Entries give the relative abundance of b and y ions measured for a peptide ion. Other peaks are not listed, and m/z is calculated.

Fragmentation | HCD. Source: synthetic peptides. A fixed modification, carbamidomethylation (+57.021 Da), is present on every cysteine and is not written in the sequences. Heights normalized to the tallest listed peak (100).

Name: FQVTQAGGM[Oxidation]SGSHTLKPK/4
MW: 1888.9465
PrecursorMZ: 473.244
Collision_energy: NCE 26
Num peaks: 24
244.166 18 y2+
276.134 27 b2+
367.862 3 y10+++
372.261 3 y3+
375.203 17 b3+
386.869 6 y11+++
405.877 11 y12+++
429.556 7 y13+++
434.256 5 y8++
476.250 12 b4+
477.772 28 y9++
485.345 1 y4+
505.924 1 y15+++
551.290 13 y10++
579.800 29 y11++
586.392 2 y5+
604.309 23 b5+
608.311 100 y12++
643.830 53 y13++
675.346 1 b6+
707.859 2 y14++
789.389 1 b8+
867.505 2 y8+
954.537 3 y9+

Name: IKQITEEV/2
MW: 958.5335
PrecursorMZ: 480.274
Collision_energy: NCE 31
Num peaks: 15
118.086 100 y1+
242.186 30 b2+
247.129 17 y2+
292.692 3 b5++
357.213 5 b6++
370.245 54 b3+
376.171 4 y3+
477.219 5 y4+
483.329 20 b4+
584.377 11 b5+
590.303 2 y5+
713.419 20 b6+
718.362 2 y6+
842.462 17 b7+
846.457 23 y7+

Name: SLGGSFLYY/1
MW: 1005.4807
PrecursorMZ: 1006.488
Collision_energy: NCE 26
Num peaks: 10
201.123 4 b2+
315.166 12 b4+
345.145 39 y2+
402.198 14 b5+
458.229 12 y3+
549.267 77 b6+
605.297 14 y4+
662.351 100 b7+
806.372 12 y7+
825.414 49 b8+

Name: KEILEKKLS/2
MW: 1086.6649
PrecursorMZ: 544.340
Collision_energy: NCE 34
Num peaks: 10
219.134 100 y2+
258.145 29 b2+
371.229 21 b3+
435.276 25 b7++
480.292 14 y8++
717.451 29 y6+
741.451 39 b6+
830.535 82 y7+
869.545 46 b7+
959.577 68 y8+

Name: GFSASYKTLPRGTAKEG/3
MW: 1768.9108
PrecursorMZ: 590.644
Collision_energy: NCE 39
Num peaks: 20
205.097 100 b2+
292.129 42 b3+
333.177 17 y3+
363.166 13 b4+
408.222 5 y8++
464.764 4 y9++
515.288 11 y10++
562.283 6 y6+
579.336 24 y11++
660.867 6 y12++
704.383 10 y13++
718.384 4 y7+
719.378 4 b14++
739.902 5 y14++
783.418 13 y15++
815.437 69 y8+
928.521 32 y9+
1029.569 89 y10+
1157.664 26 y11+
1320.727 4 y12+